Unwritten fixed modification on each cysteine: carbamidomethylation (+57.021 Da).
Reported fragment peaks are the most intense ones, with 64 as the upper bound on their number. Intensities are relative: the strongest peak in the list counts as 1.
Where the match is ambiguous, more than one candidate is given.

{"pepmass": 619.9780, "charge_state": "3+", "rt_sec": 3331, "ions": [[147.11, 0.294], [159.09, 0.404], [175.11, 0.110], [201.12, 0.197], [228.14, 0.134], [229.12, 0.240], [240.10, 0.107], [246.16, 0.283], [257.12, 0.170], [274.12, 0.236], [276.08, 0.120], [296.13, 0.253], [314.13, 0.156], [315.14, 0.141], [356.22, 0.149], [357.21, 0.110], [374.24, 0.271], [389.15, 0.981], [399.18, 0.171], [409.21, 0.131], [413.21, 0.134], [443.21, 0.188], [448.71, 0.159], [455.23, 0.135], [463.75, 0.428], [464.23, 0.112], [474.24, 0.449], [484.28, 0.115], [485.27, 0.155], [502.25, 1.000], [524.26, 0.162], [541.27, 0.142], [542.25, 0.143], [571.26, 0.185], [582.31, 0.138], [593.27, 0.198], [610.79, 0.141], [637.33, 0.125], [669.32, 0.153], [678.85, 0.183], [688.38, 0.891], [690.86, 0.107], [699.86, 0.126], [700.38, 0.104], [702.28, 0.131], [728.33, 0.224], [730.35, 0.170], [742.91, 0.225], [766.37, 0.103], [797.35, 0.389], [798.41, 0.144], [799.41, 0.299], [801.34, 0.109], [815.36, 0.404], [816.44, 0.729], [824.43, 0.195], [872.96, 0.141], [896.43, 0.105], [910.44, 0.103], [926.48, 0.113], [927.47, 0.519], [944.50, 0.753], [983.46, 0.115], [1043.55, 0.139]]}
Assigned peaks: y1 (147.11); y3 (374.24); y5 (688.38); y6 (816.44); y7 (944.50); y11++ (678.85); b2 (274.12); b3 (389.15); b6 (728.33); b7 (815.36); y4-NH3 (485.27); y6-NH3 (799.41); y7-NH3 (927.47); b7-H2O (797.35); DI-CO internal (201.12); DI internal (229.12); QQ internal (257.12); PES-H2O internal (296.13); PES internal (314.13); QW internal (315.14); QQW internal (443.21); QQWQ internal (571.26); PESVQQ internal (669.32); imm(W) (159.09)
Call: LCDIPESVQQWQQVK
Reliability: 0.99
Modified residues: only the fixed ones
Formula: C81H128N22O26S
Mass error: +1.7 ppm
Bonds covered: 10 of 14
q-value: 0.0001
Source protein: HTH La-type RNA-binding domain-containing protein (TGME49_268950, S8G965)
Residues: 206-220
Precursor neutral mass: 1856.912 Da

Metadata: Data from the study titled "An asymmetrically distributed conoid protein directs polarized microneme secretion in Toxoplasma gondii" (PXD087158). The sample was obtained from Toxoplasma gondii ME49. Proximity-labelling proteomics in Toxoplasma gondii to map protein neighbourhoods of the inner conoid. CF5-TurboID samples were compared with cytosolic TurboID controls, and N- and C-terminal ICAT TurboID fusions were compared with matching controls, with two to three biological replicates each. The proteins had been digested by trypsin.